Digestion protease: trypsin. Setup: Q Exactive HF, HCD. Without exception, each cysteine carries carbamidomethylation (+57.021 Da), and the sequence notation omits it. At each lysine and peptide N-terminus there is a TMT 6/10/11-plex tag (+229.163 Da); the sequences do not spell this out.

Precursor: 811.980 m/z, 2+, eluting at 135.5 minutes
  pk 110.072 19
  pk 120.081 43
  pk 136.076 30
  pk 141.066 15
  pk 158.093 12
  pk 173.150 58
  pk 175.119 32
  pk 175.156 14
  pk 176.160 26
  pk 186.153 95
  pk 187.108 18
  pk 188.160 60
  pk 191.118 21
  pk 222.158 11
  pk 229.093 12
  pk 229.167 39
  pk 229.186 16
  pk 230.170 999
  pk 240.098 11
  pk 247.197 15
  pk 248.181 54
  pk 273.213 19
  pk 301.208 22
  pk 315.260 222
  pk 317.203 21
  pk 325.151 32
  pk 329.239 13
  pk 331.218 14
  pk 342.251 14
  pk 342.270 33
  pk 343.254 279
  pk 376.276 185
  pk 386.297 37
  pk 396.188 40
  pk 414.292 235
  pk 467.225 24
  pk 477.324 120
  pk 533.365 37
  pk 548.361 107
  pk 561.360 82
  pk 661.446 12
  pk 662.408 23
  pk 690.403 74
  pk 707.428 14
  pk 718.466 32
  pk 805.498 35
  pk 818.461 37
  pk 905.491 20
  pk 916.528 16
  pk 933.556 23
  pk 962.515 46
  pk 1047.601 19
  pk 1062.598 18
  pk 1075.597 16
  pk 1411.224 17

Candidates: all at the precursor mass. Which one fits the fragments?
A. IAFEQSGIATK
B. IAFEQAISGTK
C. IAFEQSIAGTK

A
Matched ions (b and y): 16 for A, 10 for B and 12 for C.

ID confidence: 99%
Peak annotations:
- 120.081: imm F
- 230.170: intact tag
- 315.260: a1
- 343.254: b1
- 376.276: y1
- 386.297: a2
- 414.292: b2
- 477.324: y2
- 533.365: a3
- 548.361: y3
- 561.360: b3
- 661.446: y4
- 662.408: a4
- 690.403: b4
- 718.466: y5
- 805.498: y6
- 818.461: b5
- 905.491: b6
- 916.528: y7-NH3
- 933.556: y7
- 962.515: b7
- 1047.601: a8
- 1062.598: y8
- 1075.597: b8